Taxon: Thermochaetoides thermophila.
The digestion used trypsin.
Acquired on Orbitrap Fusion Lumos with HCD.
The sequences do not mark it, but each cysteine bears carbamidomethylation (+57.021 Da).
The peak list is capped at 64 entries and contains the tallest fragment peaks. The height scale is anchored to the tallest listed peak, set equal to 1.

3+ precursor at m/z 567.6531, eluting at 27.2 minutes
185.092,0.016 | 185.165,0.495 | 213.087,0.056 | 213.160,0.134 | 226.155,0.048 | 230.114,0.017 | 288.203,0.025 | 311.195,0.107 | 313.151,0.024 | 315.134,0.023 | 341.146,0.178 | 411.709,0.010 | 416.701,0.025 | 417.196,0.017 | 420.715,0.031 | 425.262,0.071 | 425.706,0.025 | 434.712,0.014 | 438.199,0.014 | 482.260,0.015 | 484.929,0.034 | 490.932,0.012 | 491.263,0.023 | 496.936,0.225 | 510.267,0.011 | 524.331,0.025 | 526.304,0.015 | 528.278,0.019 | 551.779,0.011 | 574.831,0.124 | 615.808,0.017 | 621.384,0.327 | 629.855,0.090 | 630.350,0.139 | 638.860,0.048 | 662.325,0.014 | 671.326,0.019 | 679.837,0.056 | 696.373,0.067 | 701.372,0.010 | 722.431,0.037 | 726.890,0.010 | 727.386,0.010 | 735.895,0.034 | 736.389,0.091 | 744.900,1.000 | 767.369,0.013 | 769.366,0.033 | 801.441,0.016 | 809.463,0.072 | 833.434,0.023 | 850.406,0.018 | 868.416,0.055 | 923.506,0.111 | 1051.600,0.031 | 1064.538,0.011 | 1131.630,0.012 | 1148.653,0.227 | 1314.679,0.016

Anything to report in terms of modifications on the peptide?
No, there is none to report.

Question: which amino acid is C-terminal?
It is arginine (R).

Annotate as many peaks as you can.
internal-PD-CO = 185.092; a(2) = 185.165; internal-PD = 213.087; b(2) = 213.160; internal-PK = 226.155; y(2) = 288.203; y(5)++ = 311.195; internal-PDQ = 341.146; y(3) = 425.262; internal-PDQP = 438.199; y(13)+++ = 496.936; y(4) = 524.331; y(9)++ = 526.304; internal-PKNST = 528.278; y(10)++ = 574.831; y(5) = 621.384; y(11)-NH3++ = 630.350; y(12)++ = 696.373; y(6) = 722.431; y(13)-H2O++ = 735.895; y(13)-NH3++ = 736.389; y(13)++ = 744.900; y(14)++ = 801.441; y(7) = 809.463; y(8) = 923.506; y(9) = 1051.600; y(10)-NH3 = 1131.630; y(10) = 1148.653

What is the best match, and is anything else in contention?
#1 VIPDQPKNSTPVHLR: 99%